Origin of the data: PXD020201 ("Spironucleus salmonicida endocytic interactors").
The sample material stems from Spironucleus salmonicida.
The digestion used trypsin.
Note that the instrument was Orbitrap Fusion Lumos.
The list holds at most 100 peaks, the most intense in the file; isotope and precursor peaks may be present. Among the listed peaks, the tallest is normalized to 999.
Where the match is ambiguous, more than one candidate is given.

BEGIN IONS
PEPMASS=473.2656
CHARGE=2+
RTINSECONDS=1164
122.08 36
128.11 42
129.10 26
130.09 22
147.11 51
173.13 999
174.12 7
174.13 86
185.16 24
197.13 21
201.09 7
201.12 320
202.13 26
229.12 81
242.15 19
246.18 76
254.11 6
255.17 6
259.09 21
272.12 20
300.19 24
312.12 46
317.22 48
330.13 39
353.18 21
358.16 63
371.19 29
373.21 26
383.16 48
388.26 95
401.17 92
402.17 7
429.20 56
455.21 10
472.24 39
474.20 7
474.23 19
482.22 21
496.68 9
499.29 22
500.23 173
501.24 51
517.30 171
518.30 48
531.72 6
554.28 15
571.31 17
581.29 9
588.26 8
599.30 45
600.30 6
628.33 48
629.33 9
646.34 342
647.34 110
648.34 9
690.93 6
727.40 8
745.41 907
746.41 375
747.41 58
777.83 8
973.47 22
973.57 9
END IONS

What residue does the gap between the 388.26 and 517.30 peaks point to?
They sit 129.04 apart, and that matches glutamate (E) (residue mass 129.04).

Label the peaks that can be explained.
147.11 is y1 | 246.18 is y2 | 317.22 is y3 | 388.26 is y4 | 517.30 is y5 | 646.34 is y6 | 745.41 is y7 | 373.21 is y7^2 | 201.12 is b2 | 300.19 is b3 | 129.10 is y1-18 | 130.09 is y1-17 | 499.29 is y5-18 | 628.33 is y6-18 | 727.40 is y7-18 | 173.13 is a2 | 201.09 is int(EA) | 229.12 is int(VE) | 242.15 is int(AAV) | 254.11 is int(EAA-18) | 259.09 is int(EE) | 272.12 is int(EAA) | 312.12 is int(EEA-18) | 330.13 is int(EEA) | 358.16 is int(VEE) | 371.19 is int(EAAV) | 401.17 is int(EEAA) | 429.20 is int(VEEA) | 174.13 is a2+i | 202.13 is b2+i | 402.17 is int(EEAA)+i | 518.30 is y5+i | 629.33 is y6-18+i | 647.34 is y6+i | 648.34 is y6+2i | 746.41 is y7+i | 747.41 is y7+2i

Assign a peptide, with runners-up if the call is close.
SIVEEAAVK (99%)

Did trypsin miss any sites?
None.

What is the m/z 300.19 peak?
Assignment for m/z 300.19: b3, i.e. the first 3 residues (SIV), charge 1+.

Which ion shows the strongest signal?
Peak at m/z 173.13, assigned a2: the first 2 residues (SI), charge 1+, minus CO.